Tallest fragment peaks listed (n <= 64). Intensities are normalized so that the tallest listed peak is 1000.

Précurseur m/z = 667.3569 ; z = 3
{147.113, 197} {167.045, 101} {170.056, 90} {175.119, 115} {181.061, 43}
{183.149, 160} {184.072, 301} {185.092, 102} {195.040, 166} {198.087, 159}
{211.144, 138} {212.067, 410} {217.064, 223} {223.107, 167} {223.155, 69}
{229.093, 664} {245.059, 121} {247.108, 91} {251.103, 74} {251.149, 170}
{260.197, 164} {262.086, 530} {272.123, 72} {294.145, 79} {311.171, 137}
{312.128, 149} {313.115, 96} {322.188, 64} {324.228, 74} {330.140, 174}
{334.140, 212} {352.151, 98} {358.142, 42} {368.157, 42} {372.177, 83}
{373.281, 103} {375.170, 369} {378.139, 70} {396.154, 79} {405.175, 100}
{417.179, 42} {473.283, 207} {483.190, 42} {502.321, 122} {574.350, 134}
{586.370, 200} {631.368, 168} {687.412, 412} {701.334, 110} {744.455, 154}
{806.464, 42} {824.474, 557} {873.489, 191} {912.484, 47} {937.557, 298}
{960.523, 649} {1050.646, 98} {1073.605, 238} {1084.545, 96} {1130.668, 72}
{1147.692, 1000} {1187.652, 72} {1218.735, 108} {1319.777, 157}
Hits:
* NNTTSYTAPILHTLGLQR | near certain
Theoretical neutral mass: 1999.0487 Da
Error: +0.1 ppm
Intensity explained: 53%
Cleavages seen: 12 of 17
Source protein: Uncharacterized aminotransferase HP_0736 (HP_0736, O25436)
Residues: 225-242
Organism: Helicobacter pylori
Measured neutral mass: 1999.049 Da
Marked peaks:
y1 175.119
y4 473.283
y5 586.370
y6 687.412
y7 824.474
y8 937.557
y9 1050.646
y10 1147.692
y10++ 574.350
y11 1218.735
y12 1319.777
b2 229.093
b3 330.140
y7-H2O 806.464
y10-NH3 1130.668
b2-NH3 212.067
b3-H2O 312.128
b3-NH3 313.115
int PI-CO 183.149
int PI 211.144
int SY-CO 223.107
int LH-CO 223.155
int SY 251.103
int LH 251.149
int PIL 324.228
int TSY-H2O 334.140
int TSY 352.151

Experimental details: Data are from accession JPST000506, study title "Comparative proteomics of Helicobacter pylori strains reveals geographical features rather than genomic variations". The sample: organism: Helicobacter pylori. The protease here was trypsin.